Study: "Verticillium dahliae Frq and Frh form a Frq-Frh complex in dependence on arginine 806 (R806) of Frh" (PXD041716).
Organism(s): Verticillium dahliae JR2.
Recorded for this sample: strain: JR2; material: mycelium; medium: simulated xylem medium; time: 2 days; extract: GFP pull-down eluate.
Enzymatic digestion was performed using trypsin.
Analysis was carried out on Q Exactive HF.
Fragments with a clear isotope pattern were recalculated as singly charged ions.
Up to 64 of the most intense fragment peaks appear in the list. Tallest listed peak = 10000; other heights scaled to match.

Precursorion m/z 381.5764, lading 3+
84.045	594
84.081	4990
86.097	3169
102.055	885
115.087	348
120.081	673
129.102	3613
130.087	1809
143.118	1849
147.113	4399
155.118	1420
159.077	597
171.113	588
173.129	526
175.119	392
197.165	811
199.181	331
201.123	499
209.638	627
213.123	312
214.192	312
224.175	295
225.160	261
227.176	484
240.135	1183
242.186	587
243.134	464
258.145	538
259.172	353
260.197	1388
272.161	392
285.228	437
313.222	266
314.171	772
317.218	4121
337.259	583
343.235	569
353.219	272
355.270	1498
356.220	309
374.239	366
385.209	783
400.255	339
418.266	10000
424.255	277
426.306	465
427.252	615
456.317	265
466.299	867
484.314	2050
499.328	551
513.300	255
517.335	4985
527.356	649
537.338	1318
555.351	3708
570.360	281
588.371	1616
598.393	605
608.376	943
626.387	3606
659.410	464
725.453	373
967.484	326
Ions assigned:
m/z 147.113: y1 +K
m/z 260.197: y2 +L
m/z 317.218: y3 +G
m/z 418.266: y4 +T
m/z 209.638: y4^2+
m/z 517.335: y5 +V
m/z 259.172: y5^2+
m/z 588.371: y6 +A
m/z 659.410: y7 +A
m/z 242.186: b2 +KL
m/z 355.270: b3 +L
m/z 484.314: b4 +E
m/z 555.351: b5 +A
m/z 626.387: b6 +A
m/z 725.453: b7 +V
m/z 129.102: y1-H2O
m/z 130.087: y1-NH3
m/z 400.255: y4-H2O
m/z 201.123: y4-NH3^2+
m/z 499.328: y5-H2O
m/z 570.360: y6-H2O
m/z 224.175: b2-H2O
m/z 225.160: b2-NH3
m/z 337.259: b3-H2O
m/z 466.299: b4-H2O
m/z 537.338: b5-H2O
m/z 608.376: b6-H2O
m/z 214.192: a2
m/z 456.317: a4
m/z 527.356: a5
m/z 598.393: a6
m/z 143.118: AV-CO internal
m/z 159.077: TG internal
m/z 171.113: AV internal
m/z 199.181: LL-CO internal
m/z 227.176: LL internal
m/z 240.135: VTG-H2O internal
m/z 243.134: LE internal
m/z 258.145: VTG internal
m/z 272.161: AVT internal
m/z 314.171: LEA internal
m/z 356.220: LLE internal
m/z 385.209: LEAA internal
m/z 427.252: LLEA internal
m/z 84.045: Imm-E-H2O
m/z 84.081: Imm-K-NH3
m/z 86.097: Imm-L/I
m/z 102.055: Imm-E
Assignment: KLLEAAVTGLK (firm, 99%)
Mods: none
Monoisotopic mass: 1141.7071 Da
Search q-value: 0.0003
Observed mass: 1141.707 Da
Order not fixed by the main ion series: K1-L2